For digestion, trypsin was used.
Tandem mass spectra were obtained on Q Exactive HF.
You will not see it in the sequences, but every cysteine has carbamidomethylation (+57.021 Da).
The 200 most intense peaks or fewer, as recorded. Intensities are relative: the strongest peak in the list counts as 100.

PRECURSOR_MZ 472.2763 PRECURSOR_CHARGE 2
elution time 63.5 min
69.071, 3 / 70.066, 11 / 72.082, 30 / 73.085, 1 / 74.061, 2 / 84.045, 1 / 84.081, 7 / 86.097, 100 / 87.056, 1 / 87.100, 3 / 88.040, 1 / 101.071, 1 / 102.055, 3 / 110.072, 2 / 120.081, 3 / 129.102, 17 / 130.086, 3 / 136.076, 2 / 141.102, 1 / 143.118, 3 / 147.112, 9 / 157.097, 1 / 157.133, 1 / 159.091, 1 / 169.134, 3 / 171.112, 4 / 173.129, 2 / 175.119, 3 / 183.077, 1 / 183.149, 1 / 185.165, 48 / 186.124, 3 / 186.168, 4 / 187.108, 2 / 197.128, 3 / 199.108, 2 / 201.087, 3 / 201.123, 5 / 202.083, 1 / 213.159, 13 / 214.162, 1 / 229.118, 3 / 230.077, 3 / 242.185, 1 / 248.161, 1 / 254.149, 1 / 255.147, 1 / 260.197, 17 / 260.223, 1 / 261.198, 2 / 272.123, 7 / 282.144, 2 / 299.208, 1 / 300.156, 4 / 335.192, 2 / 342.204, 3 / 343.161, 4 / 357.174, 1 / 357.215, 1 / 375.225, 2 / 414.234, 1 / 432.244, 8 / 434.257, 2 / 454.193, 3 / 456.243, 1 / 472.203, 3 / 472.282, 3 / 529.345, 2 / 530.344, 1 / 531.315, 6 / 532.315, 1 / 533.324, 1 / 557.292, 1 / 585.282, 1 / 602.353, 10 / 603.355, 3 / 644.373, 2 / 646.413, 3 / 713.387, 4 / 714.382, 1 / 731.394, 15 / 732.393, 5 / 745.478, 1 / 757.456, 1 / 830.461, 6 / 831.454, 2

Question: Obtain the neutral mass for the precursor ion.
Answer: Neutral mass = 2 × (m/z − 1.00728) = 942.538 Da.

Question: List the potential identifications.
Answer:
- IVEAVGDLK (confidence 0.99)

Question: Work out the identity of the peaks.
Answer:
72.082: Imm-V
73.085: Imm-V isotope
84.045: Imm-E-H2O
84.081: Imm-K-NH3
86.097: Imm-L/I
87.100: Imm-L/I isotope
88.040: Imm-D
102.055: Imm-E
129.102: y1-H2O
130.086: y1-NH3
143.118: internal-AV-CO
147.112: y1
157.097: internal-VG
171.112: internal-AV
183.077: internal-EA-H2O
185.165: a2
186.168: a2 isotope
201.087: internal-EA
201.123: internal-VE-CO
213.159: b2
214.162: b2 isotope
229.118: internal-VE
242.185: y2-H2O
260.197: y2
261.198: y2 isotope
272.123: internal-VGD
282.144: internal-VEA-H2O
300.156: internal-VEA
342.204: b3
343.161: internal-AVGD
357.174: internal-EAVG
357.215: y3-H2O
375.225: y3
414.234: y4-H2O
432.244: y4
531.315: y5
532.315: y5 isotope
602.353: y6
603.355: y6 isotope
713.387: y7-H2O
731.394: y7
732.393: y7 isotope
830.461: y8

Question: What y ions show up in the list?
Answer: y1, y2, y3, y4, y5, y6, y7 and y8.

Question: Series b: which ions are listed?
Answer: b2 and b3.

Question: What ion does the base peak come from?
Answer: m/z 86.097 represents Imm-L/I, namely the immonium ion of leucine or isoleucine.

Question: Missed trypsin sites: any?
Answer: Zero.